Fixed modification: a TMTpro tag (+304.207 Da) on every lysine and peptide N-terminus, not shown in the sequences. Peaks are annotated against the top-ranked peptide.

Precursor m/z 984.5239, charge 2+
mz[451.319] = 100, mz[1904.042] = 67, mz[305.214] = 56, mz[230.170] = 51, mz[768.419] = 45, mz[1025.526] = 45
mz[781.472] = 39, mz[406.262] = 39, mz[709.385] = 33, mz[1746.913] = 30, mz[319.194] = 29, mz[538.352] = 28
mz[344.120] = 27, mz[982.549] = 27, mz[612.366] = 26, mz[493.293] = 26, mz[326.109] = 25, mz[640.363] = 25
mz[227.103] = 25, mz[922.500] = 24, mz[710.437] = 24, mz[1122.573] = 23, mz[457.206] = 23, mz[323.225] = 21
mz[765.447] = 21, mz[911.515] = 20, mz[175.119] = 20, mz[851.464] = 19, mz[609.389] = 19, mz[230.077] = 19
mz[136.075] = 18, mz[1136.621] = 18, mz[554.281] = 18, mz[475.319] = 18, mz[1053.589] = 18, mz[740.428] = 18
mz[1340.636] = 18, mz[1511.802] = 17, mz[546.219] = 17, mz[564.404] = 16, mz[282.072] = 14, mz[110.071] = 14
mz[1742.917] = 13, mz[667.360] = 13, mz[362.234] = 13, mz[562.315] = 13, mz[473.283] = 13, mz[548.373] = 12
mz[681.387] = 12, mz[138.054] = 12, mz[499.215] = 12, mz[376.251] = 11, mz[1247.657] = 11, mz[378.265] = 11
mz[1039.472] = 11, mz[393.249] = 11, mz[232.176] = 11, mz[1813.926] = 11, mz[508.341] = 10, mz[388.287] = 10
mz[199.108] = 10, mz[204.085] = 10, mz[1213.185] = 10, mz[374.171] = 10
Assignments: 305.214 [tag ion], 378.265 [a1], 406.262 [b1], 451.319 [y1], 493.293 [b2], 564.404 [y2], 612.366 [a3], 640.363 [b3], 740.428 [a4], 765.447 [y3-NH3], 768.419 [b4], 911.515 [y4], 922.500 [b6-CH4SO], 982.549 [y5], 1053.589 [y6], 1122.573 [b8-CH4SO], 1136.621 [y7-CH4SO], 1340.636 [b9-CH4SO]
Top candidate: TSFQM(+15.99)AAEW(+31.99)LK
Probability: 90%
Chemical formula: C76[13C]14H140N16[15N]4O26S | Calculated mass: 1967.0319 Da | Intensity explained: 37% | Source protein: Exportin-5 (Xpo5, Q924C1) | Order not fixed by the main ion series: E8-W9

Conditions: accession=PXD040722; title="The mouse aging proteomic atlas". The sample was prepared from Mus musculus. The sample: strain: C57BL/6J; genotype: wild type; mixed in run: ages 6, 15, 24 and 30 months. Digestion enzyme: trypsin. Measured on Orbitrap Fusion Lumos.